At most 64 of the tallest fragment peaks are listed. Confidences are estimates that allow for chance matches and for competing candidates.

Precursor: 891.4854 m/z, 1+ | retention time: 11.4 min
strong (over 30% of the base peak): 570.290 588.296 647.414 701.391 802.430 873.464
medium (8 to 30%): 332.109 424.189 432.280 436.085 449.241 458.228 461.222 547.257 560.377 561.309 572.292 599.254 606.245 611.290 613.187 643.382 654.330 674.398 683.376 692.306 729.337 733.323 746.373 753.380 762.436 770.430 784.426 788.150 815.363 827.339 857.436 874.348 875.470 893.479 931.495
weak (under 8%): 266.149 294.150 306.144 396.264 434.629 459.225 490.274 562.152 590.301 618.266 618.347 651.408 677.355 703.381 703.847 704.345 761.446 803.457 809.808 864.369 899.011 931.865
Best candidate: EDSKKLTA 0.99
Formula: C37H66N10O15
Precursor mass error: +8.1 ppm
Share of listed intensity explained: 52%
Bond coverage: 7 of 7
Protein: Putative Polycomb group protein ASXL2 (ASXL2, Q76L83)
Position in protein: 387-394
Organism: Homo sapiens
Neutral mass: 890.478 Da
Stretches of unproven order: none
Marked peaks:
| m/z | ion |
|---|---|
| 332.109 | b3+ |
| 432.280 | y4+ |
| 560.377 | y5+ |
| 570.290 | b5-H2O+ |
| 588.296 | b5+ |
| 647.414 | y6+ |
| 683.376 | b6-H2O+ |
| 701.391 | b6+ |
| 762.436 | y7+ |
| 784.426 | b7-H2O+ |
| 802.430 | b7+ |
| 873.464 | prec-H2O+ |

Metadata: Taxonomy: Homo sapiens. Which protease was used? None; the peptides were measured undigested. Acquisition was done on timsTOF SCP.